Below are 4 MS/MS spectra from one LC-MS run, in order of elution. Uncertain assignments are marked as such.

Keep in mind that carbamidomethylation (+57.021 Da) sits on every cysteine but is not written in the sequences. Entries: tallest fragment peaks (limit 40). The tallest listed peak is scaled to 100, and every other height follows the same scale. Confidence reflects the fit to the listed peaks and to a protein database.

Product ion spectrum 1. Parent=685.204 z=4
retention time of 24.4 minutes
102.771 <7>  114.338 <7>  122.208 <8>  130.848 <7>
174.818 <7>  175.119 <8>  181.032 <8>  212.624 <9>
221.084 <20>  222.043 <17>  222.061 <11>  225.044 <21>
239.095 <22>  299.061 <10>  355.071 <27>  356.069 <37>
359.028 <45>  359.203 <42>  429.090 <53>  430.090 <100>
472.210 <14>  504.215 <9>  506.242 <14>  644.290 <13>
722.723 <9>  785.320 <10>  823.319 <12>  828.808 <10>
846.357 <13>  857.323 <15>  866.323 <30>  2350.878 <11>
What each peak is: nothing assigned
Peptide call: not identified

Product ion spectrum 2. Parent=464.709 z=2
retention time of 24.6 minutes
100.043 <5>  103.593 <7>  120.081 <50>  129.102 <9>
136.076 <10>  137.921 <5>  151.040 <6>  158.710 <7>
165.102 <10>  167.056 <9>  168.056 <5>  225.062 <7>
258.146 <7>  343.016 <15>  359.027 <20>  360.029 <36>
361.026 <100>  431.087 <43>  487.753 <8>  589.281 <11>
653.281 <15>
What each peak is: nothing assigned
Peptide call: unassigned

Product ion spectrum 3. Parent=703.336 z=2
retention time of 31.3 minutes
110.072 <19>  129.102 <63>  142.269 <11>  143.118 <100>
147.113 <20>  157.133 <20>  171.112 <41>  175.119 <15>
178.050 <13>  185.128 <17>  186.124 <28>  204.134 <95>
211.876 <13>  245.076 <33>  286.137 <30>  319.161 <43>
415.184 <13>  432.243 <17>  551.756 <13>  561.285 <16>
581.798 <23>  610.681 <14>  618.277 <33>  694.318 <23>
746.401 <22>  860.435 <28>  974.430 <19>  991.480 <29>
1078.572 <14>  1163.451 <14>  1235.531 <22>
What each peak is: nothing assigned
Peptide call: no confident match

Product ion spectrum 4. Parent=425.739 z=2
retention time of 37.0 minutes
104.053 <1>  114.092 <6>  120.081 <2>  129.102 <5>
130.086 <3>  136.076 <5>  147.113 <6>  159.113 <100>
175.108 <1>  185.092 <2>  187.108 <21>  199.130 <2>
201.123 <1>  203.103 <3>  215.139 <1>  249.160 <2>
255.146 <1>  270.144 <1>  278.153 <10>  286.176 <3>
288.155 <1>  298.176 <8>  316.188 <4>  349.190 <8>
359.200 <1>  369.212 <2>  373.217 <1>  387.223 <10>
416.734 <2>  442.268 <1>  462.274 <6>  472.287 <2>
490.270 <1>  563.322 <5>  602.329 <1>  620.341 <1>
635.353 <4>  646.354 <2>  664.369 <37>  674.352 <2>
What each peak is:
y1 +K 147.113
y6 664.369
b2 +SV 187.108
b4 +SL 387.223
y1-H2O 129.102
y1-NH3 130.086
y6-H2O 646.354
y7-H2O^2 373.217
b4-H2O 369.212
a2 159.113
precursor-H2O^2 416.734
internal-SL 201.123
immonium M 104.053
Peptide call: SVSLLM(ox)GK, 30%

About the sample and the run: The biological source of the sample is Mus musculus. Enzyme used for proteolysis: trypsin. Which instrument and fragmentation? Q Exactive and HCD.